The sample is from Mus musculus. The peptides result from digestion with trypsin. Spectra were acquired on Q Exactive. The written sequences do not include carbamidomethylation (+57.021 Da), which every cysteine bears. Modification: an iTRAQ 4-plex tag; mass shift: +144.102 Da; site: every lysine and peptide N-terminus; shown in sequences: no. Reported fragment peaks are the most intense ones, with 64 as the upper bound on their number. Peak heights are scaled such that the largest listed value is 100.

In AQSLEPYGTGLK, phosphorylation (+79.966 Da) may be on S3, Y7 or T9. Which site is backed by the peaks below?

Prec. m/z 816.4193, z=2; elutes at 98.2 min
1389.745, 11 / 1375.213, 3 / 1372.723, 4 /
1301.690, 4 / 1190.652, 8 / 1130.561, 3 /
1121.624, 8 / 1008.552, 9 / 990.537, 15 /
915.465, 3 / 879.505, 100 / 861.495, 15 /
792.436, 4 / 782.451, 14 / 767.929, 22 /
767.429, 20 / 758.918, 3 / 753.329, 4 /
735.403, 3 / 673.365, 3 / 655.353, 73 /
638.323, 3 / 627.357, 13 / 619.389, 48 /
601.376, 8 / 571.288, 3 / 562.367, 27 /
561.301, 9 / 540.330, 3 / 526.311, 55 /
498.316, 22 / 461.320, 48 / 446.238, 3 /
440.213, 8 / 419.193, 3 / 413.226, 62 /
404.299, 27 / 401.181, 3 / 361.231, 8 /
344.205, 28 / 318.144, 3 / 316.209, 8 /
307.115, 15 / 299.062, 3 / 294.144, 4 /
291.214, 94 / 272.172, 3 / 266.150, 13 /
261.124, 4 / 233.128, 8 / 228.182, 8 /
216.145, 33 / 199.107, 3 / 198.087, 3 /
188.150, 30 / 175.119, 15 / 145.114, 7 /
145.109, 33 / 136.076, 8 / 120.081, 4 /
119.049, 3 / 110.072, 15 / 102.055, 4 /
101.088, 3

S3 bears the modification, and the peptide is AQS[+79.9663]LEPYGTGLK. Putting the modification on S3 matches y6 at 782.451, y7 at 879.505 and y8 at 1008.552; putting it on Y7 does not. y4 at 562.367, y5 at 619.389 and y7 at 879.505 can be matched with the modification on S3, but not with it on T9.

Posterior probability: 0.99
Peak annotations: 879.505 -> y7, 291.214 -> y1, 655.353 -> b5-98, 413.226 -> b3-98, 526.311 -> b4-98, 461.320 -> y3, 619.389 -> y5, 216.145 -> b1, 145.109 -> tag ion, 188.150 -> a1, 344.205 -> b2, 404.299 -> y2, 562.367 -> y4, 767.929 -> prec-98^2+ 13C, 767.429 -> prec-98^2+, 861.495 -> y7-18, 990.537 -> y8-18, 782.451 -> y6, 1008.552 -> y8, 233.128 -> int(PY-28), 601.376 -> y5-18, 1190.652 -> y10-98, 1121.624 -> y9, 316.209 -> a2, 136.076 -> immonium Y, 102.055 -> immonium E, 261.124 -> int(PY), 753.329 -> b5, 915.465 -> b7-98, 419.193 -> int(PYGT), 1130.561 -> b10-98, 318.144 -> int(PYG)